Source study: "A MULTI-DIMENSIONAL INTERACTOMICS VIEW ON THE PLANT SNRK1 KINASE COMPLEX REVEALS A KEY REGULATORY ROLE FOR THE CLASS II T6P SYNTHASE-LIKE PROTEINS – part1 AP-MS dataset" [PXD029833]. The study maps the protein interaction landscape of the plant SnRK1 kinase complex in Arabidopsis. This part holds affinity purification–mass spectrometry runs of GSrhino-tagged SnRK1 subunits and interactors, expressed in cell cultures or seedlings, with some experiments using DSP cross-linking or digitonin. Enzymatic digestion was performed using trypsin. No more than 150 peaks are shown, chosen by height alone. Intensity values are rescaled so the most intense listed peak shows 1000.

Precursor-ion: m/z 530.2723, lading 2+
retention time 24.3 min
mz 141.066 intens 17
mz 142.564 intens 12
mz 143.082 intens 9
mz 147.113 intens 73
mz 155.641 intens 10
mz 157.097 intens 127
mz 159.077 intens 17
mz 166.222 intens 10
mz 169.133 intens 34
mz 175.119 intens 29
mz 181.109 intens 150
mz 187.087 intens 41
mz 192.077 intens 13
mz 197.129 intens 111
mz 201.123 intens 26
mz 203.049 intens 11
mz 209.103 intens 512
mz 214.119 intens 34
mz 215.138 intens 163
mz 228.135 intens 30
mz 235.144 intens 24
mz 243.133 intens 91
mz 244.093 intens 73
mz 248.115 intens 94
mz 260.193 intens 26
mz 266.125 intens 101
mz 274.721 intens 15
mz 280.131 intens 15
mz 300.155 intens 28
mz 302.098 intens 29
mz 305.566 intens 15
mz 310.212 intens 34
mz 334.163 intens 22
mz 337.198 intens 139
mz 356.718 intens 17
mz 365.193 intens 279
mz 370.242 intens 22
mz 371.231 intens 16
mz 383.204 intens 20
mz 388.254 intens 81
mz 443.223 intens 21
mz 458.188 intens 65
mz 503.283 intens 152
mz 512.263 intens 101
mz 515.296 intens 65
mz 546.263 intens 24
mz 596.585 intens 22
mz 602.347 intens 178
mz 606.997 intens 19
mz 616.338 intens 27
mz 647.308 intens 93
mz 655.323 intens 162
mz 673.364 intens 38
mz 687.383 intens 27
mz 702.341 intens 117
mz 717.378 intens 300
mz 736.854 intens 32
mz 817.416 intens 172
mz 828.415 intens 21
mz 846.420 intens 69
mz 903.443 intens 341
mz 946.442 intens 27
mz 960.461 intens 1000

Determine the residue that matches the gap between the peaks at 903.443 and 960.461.
The interval measures 57.018 and matches glycine (G), residue mass 57.021.

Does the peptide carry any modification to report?
No modifications to list.

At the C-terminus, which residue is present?
Lysine (K).

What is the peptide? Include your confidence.
1. VGGEDVDQLK (confidence 99%)

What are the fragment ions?
y1 at 147.113, y3 at 388.254, y4 at 503.283, y5 at 602.347, y6 at 717.378, y7 at 846.420, y8 at 903.443, y9 at 960.461, b2 at 157.097, b3 at 214.119, b5 at 458.188, y3-H2O at 370.242, y3-NH3 at 371.231, y7-H2O at 828.415, y8-H2O++ at 443.223, int. DQ at 244.093, int. GED at 302.098